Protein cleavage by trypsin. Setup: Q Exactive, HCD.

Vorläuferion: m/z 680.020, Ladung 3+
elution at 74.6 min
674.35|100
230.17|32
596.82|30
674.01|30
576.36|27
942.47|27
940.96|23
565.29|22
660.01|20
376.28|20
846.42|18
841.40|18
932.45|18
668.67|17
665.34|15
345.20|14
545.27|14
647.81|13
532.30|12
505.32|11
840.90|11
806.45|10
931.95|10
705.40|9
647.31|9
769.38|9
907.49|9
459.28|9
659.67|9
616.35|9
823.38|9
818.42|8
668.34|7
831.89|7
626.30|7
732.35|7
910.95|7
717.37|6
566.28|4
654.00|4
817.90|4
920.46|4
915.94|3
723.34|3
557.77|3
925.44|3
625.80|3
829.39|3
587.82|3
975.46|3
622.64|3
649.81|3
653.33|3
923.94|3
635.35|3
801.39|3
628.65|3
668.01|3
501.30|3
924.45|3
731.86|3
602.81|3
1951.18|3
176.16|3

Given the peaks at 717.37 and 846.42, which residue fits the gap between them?
The spacing of 129.05 matches glutamate (E), whose residue mass is 129.04.

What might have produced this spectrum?
1) (tmt)-DRSEEERTTEAEK(tmt) | 0.99

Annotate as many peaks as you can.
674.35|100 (precursor-NH3 3+)
230.17|32 (whole tag)
596.82|30 (y8 2+)
674.01|30 (precursor-H2O 3+)
576.36|27 (y3)
942.47|27 (?)
940.96|23 (?)
565.29|22 (y12 3+)
660.01|20 (?)
376.28|20 (y1)
846.42|18 (b5)
841.40|18 (?)
932.45|18 (?)
668.67|17 (?)
665.34|15 (?)
345.20|14 (b1)
545.27|14 (?)
647.81|13 (?)
532.30|12 (y7 2+)
505.32|11 (y2)
840.90|11 (?)
806.45|10 (y5)
931.95|10 (?)
705.40|9 (y4)
647.31|9 (?)
769.38|9 (y11 2+)
907.49|9 (y6)
459.28|9 (?)
659.67|9 (?)
616.35|9 (?)
823.38|9 (b12-NH3 2+)
818.42|8 (a5)
668.34|7 (?)
831.89|7 (b12 2+)
626.30|7 (?)
732.35|7 (?)
910.95|7 (?)
717.37|6 (b4)
566.28|4 (b7 2+)
654.00|4 (?)
817.90|4 (?)
920.46|4 (?)
915.94|3 (?)
723.34|3 (b10-NH3 2+)
557.77|3 (b7-NH3 2+)
925.44|3 (?)
625.80|3 (?)
829.39|3 (b5-NH3)
587.82|3 (y8-H2O 2+)
975.46|3 (b6)
622.64|3 (?)
649.81|3 (?)
653.33|3 (?)
923.94|3 (?)
635.35|3 (?)
801.39|3 (?)
628.65|3 (?)
668.01|3 (?)
501.30|3 (b2)
924.45|3 (?)
731.86|3 (b10 2+)
602.81|3 (?)
1951.18|3 (?)
176.16|3 (?)